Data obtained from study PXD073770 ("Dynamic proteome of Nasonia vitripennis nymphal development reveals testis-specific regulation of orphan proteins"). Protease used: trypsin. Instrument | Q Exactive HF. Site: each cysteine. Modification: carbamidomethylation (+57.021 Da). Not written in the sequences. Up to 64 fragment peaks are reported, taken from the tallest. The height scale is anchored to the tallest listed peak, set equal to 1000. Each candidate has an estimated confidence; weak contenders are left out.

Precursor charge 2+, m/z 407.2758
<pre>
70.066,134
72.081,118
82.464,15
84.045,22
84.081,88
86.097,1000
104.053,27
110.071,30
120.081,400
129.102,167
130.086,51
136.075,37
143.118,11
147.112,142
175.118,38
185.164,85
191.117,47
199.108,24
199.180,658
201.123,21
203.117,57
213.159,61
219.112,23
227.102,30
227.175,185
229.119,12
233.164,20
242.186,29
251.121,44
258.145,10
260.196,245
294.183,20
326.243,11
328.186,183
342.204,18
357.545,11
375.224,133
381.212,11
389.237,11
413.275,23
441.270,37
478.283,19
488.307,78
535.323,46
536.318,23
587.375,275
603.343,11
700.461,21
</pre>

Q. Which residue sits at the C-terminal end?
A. That is lysine (K).

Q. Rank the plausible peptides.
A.
1. LIVIDLK | firm, 99%

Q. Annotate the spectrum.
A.
72.081,immonium V
84.081,immonium K-NH3
86.097,immonium L/I
129.102,y1-H2O
130.086,y1-NH3
147.112,y1
185.164,int IV-CO
199.180,a2
201.123,int ID-CO
213.159,int IV
227.175,b2
229.119,int ID
242.186,y2-H2O
260.196,y2
326.243,b3
328.186,int VID
342.204,int IDL
375.224,y3
441.270,int IVID
488.307,y4
587.375,y5
700.461,y6

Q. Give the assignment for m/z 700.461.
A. mz=700.461; ion=y6; description=the last 6 residues (IVIDLK), charge 1+

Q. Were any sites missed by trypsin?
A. None.

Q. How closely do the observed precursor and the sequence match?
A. The m/z calculates to 407.2758, so the error is -0.1 ppm.